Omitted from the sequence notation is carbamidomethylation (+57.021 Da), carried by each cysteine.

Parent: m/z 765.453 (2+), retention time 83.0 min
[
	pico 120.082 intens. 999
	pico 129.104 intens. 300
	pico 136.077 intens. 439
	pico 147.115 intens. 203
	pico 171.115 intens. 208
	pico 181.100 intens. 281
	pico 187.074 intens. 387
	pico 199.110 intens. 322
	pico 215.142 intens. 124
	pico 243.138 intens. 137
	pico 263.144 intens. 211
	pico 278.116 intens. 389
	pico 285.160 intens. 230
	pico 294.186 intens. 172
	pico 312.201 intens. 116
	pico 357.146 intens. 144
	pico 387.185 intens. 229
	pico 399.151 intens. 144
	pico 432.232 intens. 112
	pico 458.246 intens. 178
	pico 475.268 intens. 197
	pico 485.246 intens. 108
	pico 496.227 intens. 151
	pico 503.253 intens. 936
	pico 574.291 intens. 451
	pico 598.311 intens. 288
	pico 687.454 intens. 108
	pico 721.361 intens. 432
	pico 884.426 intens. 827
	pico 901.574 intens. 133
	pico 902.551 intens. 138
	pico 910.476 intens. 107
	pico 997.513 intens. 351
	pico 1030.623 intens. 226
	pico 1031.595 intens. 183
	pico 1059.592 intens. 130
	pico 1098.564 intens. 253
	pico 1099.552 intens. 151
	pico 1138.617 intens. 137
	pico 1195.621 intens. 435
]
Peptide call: ISADIETIGEILKK
Confidence: favoured
Peak identities:
- y1-H2O, 129.10
- y1, 147.12
- b4, 387.19
- y8, 901.57
- y9, 1030.62

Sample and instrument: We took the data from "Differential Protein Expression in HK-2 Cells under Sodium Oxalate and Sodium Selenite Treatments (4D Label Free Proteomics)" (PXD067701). This one is from Homo sapiens. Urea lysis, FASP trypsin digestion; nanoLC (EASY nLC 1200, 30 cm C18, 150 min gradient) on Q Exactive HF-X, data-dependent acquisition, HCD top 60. Sample conditions: strain: HK-2; material: cells. Protease used: trypsin. Precursor fragmentation: HCD.